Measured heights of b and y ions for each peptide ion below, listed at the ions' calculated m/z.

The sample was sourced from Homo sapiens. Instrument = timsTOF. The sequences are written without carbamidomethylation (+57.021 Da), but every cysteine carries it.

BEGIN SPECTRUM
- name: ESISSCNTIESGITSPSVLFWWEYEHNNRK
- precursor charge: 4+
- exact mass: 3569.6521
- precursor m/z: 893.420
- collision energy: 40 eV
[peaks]
417.198/66 "b4";
861.413/71 "y12^2";
879.351/100 "b8";
1002.989/52 "y15^2";
1046.505/45 "y16^2";
1208.510/24 "b11";
1225.598/42 "y20^2"
END SPECTRUM

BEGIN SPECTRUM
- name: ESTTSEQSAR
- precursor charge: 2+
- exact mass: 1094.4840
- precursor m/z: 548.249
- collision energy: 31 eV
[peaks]
246.156/26 "y2";
333.188/35 "y3";
419.177/13 "b4";
461.247/23 "y4";
590.289/54 "y5";
677.321/51 "y6";
778.369/15 "y7";
879.417/100 "y8";
966.449/23 "y9"
END SPECTRUM

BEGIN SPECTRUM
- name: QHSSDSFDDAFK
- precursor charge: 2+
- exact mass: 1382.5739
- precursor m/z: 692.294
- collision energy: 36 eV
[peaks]
353.157/66 "b3";
365.218/42 "y3";
480.245/100 "y4";
642.248/39 "b6";
742.341/32 "y6";
829.373/26 "y7";
944.400/28 "y8";
1031.432/30 "y9";
1090.407/31 "b10";
1118.464/37 "y10";
1237.476/30 "b11"
END SPECTRUM

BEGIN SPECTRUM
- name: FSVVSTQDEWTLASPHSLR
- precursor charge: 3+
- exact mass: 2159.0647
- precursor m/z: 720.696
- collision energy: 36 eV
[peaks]
235.108/30 "b2";
334.176/7 "b3";
375.235/54 "y3";
433.245/29 "b4";
440.754/61 "y8^2";
512.294/61 "y4";
609.347/67 "y5";
696.379/100 "y6";
706.352/64 "y12^2";
767.416/83 "y7";
770.381/100 "y13^2";
820.905/65 "y14^2";
864.410/40 "b8";
864.421/83 "y15^2";
880.500/54 "y8";
893.426/56 "b16^2";
913.955/33 "y16^2";
963.489/65 "y17^2";
981.548/35 "y9";
1167.627/38 "y10";
1296.670/33 "y11";
1411.696/19 "y12"
END SPECTRUM

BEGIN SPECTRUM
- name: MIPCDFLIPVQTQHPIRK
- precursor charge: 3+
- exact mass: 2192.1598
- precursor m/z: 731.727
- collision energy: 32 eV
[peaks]
513.351/43 "y4";
602.352/53 "y10^2";
650.410/34 "y5";
658.893/41 "y11^2";
715.436/75 "y12^2";
788.970/100 "y13^2";
846.483/49 "y14^2";
926.499/49 "y15^2";
975.025/65 "y16^2";
1007.574/30 "y8";
1203.696/64 "y10"
END SPECTRUM

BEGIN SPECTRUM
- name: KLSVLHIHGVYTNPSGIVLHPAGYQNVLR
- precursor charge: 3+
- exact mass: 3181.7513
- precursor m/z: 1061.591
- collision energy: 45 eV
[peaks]
541.371/54 "b5";
678.430/79 "b6";
683.883/66 "y12^2";
791.514/9 "b7";
1017.548/81 "y9";
1050.055/77 "y19^2";
1083.613/97 "b20^2";
1084.663/100 "b10";
1154.607/44 "y10";
1196.630/58 "y22^2";
1253.172/54 "y23^2"
END SPECTRUM

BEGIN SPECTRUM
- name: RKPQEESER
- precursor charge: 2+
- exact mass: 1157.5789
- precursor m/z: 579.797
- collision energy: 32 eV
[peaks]
391.194/43 "y3";
520.236/63 "y4";
639.357/57 "b5";
649.279/100 "y5";
768.400/81 "b6";
777.337/63 "y6";
874.390/69 "y7";
984.474/79 "b8";
1002.485/30 "y8"
END SPECTRUM

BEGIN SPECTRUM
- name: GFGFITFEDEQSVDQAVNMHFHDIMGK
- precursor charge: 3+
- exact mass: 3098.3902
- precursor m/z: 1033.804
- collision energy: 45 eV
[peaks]
262.119/71 "b3";
409.187/32 "b4";
448.259/26 "y4";
522.271/54 "b5";
563.286/35 "y5";
615.281/43 "y10^2";
623.319/44 "b6";
764.363/48 "y13^2";
770.387/5 "b7";
821.877/70 "y14^2";
847.413/13 "y7";
899.430/13 "b8";
914.927/64 "y16^2";
978.956/26 "y17^2";
984.472/14 "y8";
1043.478/35 "y18^2";
1100.991/71 "y19^2";
1165.512/38 "y20^2";
1229.555/15 "y10";
1239.047/27 "y21^2";
1289.570/100 "y22^2";
1346.113/44 "y23^2";
1642.746/36 "y14"
END SPECTRUM

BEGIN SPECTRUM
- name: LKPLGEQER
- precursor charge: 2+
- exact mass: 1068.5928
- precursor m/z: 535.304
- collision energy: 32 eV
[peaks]
304.162/7 "y2";
432.220/11 "y3";
561.263/12 "y4";
618.284/67 "y5";
731.368/4 "y6";
766.446/1 "b7";
828.421/100 "y7"
END SPECTRUM

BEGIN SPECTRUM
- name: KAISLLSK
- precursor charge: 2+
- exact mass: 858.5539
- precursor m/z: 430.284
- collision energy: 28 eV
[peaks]
234.145/38 "y2";
347.229/74 "y3";
400.255/59 "b4";
460.313/41 "y4";
513.340/59 "b5";
547.345/71 "y5";
626.424/19 "b6";
660.429/49 "y6";
713.456/46 "b7";
731.466/100 "y7"
END SPECTRUM